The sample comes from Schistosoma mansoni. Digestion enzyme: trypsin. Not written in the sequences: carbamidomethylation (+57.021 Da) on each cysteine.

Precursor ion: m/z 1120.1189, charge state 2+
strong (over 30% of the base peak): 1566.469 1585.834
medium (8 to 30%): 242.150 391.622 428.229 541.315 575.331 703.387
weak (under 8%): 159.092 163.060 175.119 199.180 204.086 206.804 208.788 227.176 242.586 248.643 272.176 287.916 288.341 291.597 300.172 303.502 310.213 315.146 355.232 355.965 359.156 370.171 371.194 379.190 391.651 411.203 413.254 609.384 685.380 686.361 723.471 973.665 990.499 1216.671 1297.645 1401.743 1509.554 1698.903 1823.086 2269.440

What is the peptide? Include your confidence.
* IQWLLPSGQLITADQPGVFR [99%]

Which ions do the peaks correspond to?
1585.834 = y15 | 703.387 = y6 | 428.229 = b3 | 242.150 = b2 | 541.315 = b4 | 575.331 = y5 | 300.172 = WL internal | 990.499 = y9 | 1698.903 = y16 | 413.254 = WLL internal | 1401.743 = y13 | 315.146 = QW internal | 1216.671 = y11 | 272.176 = WL-CO internal | 411.203 = b3-NH3 | 686.361 = y6-NH3 | 355.232 = QLI internal | 159.092 = immonium W | 175.119 = y1 | 227.176 = LL internal | 370.171 = PSGQ internal | 199.180 = LL-CO internal

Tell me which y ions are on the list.
y1, y5, y6, y9, y11, y13, y15 and y16.

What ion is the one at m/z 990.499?
Peak at m/z 990.499, assigned y9: the last 9 residues (TADQPGVFR), charge 1+.

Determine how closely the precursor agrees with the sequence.
The expected m/z is 1120.1153, making the error +3.2 ppm.